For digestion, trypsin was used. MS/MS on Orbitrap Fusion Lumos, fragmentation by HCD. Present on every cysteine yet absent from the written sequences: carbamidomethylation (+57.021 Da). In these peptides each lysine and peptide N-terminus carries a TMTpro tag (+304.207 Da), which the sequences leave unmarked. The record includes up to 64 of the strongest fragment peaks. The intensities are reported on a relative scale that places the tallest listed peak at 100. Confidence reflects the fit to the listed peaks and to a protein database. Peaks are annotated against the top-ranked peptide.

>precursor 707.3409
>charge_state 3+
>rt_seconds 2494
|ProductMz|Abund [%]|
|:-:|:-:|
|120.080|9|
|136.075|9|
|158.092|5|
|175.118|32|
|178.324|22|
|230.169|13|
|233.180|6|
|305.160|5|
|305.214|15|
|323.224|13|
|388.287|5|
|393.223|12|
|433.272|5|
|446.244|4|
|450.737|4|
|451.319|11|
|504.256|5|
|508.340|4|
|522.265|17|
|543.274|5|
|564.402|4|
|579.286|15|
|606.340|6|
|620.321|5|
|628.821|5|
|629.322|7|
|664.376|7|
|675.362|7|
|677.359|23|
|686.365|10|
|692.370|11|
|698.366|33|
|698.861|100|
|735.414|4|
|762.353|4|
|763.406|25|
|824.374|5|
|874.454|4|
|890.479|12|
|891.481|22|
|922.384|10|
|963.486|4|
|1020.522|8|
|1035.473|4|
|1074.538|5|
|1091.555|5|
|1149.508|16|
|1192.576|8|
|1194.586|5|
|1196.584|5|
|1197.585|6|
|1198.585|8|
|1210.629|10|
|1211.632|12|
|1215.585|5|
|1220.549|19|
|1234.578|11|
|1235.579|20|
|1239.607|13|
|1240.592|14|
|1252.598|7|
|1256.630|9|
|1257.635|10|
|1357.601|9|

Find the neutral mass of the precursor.
2119.001 Da [(m/z − 1.00728) × 3].

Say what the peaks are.
y1-NH3 158.09 | y1 175.12 | intact tag 305.21 | LAHA internal 393.22 | b5^2+ 450.74 | b7^2+ 543.27 | b2 579.29 | a3 664.38 | b3 692.37 | a4 735.41 | y6 762.35 | b4 763.41 | y7 922.38 | y8 1035.47 | y9 1149.51 | y10 1220.55 | y11 1357.60

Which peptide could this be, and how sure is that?
* CNLAHANLCCANLER - 0.99

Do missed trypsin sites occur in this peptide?
Missed sites: 0.